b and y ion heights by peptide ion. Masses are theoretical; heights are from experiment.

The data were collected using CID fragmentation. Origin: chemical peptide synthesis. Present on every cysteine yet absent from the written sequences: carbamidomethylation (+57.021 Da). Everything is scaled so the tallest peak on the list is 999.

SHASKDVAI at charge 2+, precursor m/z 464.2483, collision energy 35
132.102[10] = y1,
203.139[120] = y2,
225.098[819] = b2,
296.135[230] = b3,
313.648[30] = b6(2+),
363.182[120] = b7(2+),
383.167[50] = b4,
398.701[839] = b8(2+),
420.732[220] = y8(2+),
511.262[40] = b5,
545.329[50] = y5,
626.289[70] = b6,
632.361[300] = y6,
703.398[999] = y7,
725.358[240] = b7,
796.395[230] = b8

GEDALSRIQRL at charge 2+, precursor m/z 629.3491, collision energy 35
302.098[20] = b3,
373.135[20] = b4,
416.262[20] = y3,
478.804[539] = y8(2+),
486.219[10] = b5,
529.346[40] = y4,
536.317[280] = y9(2+),
563.802[120] = b10(2+),
573.251[999] = b6,
729.353[20] = b7,
842.437[20] = b8,
970.495[30] = b9

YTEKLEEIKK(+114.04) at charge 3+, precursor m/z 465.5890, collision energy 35
251.671[20] = y3(2+),
261.156[20] = y1,
265.118[80] = b2,
382.695[20] = b6(2+),
389.251[30] = y2,
447.216[999] = b7(2+),
501.303[30] = y7(2+),
502.335[40] = y3,
503.758[10] = b8(2+),
565.824[430] = y8(2+),
616.348[350] = y9(2+),
631.377[90] = y4,
760.420[10] = y5,
764.383[10] = b6,
873.504[10] = y6,
893.425[20] = b7